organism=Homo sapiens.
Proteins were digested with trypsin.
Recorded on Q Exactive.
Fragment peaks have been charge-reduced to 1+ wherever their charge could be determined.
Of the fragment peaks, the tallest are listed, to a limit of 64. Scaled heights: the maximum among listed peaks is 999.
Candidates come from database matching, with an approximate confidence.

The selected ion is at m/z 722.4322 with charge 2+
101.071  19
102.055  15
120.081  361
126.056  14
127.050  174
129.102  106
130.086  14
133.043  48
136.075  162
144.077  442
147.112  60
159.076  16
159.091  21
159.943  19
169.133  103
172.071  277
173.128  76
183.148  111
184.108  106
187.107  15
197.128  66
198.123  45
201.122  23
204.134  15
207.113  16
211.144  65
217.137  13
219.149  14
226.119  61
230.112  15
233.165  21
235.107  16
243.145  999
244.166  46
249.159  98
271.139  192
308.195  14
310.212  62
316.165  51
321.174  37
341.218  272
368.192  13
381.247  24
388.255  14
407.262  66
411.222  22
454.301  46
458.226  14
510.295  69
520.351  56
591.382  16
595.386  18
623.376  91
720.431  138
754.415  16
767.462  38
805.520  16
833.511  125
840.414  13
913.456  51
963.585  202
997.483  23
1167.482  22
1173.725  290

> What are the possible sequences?
  (cam)-NVPLPVIAELPPK 0.90

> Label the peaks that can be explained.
{"243.145": "a2", "144.077": "a1", "1173.725": "y11", "172.071": "b1", "341.218": "y3", "963.585": "y9", "271.139": "b2", "183.148": "int(PL-CO)", "129.102": "y1-H2O", "169.133": "int(VP-CO)", "623.376": "int(PVIAEL)", "510.295": "int(PVIAE)", "197.128": "int(VP)", "407.262": "int(VPLP)", "211.144": "int(PL)", "310.212": "int(VPL)", "147.112": "y1", "520.351": "int(PLPVI)", "244.166": "y2", "454.301": "y4", "767.462": "y7", "381.247": "int(PVIA)", "411.222": "int(AELP)", "591.382": "int(PLPVIA)", "102.055": "imm. E", "308.195": "int(PLP)", "130.086": "y1-NH3", "368.192": "b3"}

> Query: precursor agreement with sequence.
m/z (calc) = 722.4321; error = +0.1 ppm.

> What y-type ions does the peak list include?
y1, y2, y3, y4, y7, y9 and y11.